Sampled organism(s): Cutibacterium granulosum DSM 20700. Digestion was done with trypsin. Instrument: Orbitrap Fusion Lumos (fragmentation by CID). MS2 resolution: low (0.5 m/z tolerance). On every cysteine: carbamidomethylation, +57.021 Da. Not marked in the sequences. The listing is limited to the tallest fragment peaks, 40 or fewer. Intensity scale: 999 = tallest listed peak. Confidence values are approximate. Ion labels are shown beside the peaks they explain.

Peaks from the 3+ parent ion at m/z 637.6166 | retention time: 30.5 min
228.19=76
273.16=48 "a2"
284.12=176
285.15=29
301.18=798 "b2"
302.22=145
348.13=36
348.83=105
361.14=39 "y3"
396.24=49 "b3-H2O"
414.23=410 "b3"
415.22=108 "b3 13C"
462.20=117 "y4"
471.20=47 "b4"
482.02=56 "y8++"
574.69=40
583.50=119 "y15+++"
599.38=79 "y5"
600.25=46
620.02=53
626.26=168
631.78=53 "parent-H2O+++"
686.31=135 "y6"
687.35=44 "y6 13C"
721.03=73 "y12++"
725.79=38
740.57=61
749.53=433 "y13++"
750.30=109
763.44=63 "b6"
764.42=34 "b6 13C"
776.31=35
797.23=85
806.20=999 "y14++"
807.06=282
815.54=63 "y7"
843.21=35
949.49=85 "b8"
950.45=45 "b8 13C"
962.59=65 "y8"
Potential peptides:
  YHLGYEGEFESHTGER [high]
Mods: none; Elemental formula: C84H115N23O29; Monoisotopic mass: 1909.8231 Da; Intensity explained: 72%; Bonds covered: 11 of 15; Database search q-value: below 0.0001; Protein: Alpha-ketoglutarate decarboxylase (kgd, U1F1W3); Order taken from the database: Y5-E6, G7-E8, G14-R16